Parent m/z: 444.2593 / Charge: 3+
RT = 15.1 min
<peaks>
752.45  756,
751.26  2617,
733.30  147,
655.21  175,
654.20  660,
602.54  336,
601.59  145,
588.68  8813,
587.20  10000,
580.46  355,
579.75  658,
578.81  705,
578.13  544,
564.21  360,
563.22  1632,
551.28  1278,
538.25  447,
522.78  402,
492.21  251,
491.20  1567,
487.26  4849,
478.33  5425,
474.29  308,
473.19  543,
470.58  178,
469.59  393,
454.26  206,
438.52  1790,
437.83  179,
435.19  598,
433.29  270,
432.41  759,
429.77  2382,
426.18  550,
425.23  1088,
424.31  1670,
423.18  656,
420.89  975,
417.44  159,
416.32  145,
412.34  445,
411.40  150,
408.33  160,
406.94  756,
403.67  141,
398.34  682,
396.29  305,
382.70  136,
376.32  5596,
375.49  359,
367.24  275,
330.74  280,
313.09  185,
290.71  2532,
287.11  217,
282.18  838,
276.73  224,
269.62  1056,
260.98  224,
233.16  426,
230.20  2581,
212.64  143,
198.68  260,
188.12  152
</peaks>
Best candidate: [TMT6plex]-GHRPYDK[TMT6plex]
Assignment confidence: 99%
Modifications: a TMT 6/10/11-plex tag on the N-terminus and a TMT 6/10/11-plex tag on K7 | Chemical formula: C54[13C]8H97N15[15N]2O15 | Calculated mass: 1329.7559 Da | Explained intensity: 38% | Bonds covered: 6 of 6 | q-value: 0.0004
Peak assignments: 287.11 [b(1)+] | 290.71 [b(3)++] | 376.32 [y(1)+ or y(4)++] | 420.89 [b(5)++] | 424.31 [b(2)+] | 438.52 [parent-H2O+++] | 454.26 [y(5)++] | 473.19 [y(2)-H2O+] | 478.33 [b(6)++] | 491.20 [y(2)+] | 492.21 [y(2)+ M+1] | 522.78 [y(6)++] | 563.22 [b(3)-NH3+] | 564.21 [b(3)-NH3+ M+1] | 580.46 [b(3)+] | 654.20 [y(3)+] | 655.21 [y(3)+ M+1] | 751.26 [y(4)+] | 752.45 [y(4)+ M+1]

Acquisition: Sample origin: Sus scrofa domesticus. Conditions of this sample: material: lung tissue; tmt mix: control and hydrogen sulfide inhalation lung samples; fraction: fraction 4. Protease used: trypsin. Acquired on Orbitrap Fusion Lumos with CID. Fragment masses are of low resolution, good to about 0.5 m/z.